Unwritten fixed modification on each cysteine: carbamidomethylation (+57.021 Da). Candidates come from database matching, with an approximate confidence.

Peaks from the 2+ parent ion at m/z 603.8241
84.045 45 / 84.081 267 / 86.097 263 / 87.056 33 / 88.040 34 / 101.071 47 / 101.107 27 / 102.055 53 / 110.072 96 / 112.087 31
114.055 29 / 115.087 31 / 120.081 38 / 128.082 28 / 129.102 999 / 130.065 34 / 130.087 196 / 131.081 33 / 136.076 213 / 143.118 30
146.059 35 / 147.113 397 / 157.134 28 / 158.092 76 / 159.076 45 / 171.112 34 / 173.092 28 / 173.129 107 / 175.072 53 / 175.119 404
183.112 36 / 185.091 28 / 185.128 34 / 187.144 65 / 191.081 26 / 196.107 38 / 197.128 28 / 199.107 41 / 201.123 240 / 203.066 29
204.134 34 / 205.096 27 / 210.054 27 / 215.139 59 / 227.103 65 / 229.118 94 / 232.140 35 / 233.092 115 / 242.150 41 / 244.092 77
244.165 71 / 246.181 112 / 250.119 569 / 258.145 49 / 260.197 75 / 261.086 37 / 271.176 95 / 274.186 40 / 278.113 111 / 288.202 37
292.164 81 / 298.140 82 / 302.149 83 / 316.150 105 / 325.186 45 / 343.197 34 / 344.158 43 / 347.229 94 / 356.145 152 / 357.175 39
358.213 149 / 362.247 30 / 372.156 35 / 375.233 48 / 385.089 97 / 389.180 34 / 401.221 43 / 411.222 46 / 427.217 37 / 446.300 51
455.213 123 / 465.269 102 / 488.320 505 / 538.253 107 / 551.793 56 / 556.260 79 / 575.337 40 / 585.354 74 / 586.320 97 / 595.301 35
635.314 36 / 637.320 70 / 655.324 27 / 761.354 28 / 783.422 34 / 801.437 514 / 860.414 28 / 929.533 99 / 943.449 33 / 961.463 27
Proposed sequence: NYKPEEVTVK (prob. 99%)
Modifications: none
Elemental formula: C54H87N13O18
Share of listed intensity explained: 48%
Bond coverage: 7 of 9
Protein match: SHSP domain-containing protein (hsp-25, Q17849)
Explained peaks:
84.045 Imm-E-H2O
84.081 Imm-K-NH3
87.056 a1
101.107 Imm-K
102.055 Imm-E
129.102 y1-H2O
130.087 y1-NH3
136.076 Imm-Y
147.113 y1
246.181 y2
250.119 a2
261.086 b2-NH3
278.113 b2
347.229 y3
356.145 int(PEE)
389.180 b3-NH3
401.221 y7 2+
446.300 y4
455.213 int(PEEV)
465.269 y8 2+
556.260 int(PEEVT)
575.337 y5
761.354 b6
783.422 y7-H2O
801.437 y7
860.414 b7
929.533 y8
943.449 b8-H2O
961.463 b8

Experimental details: Organisms in this study: Caenorhabditis elegans and Homo sapiens. The protease here was trypsin. Spectra were acquired by HCD fragmentation; the instrument was Q Exactive HF.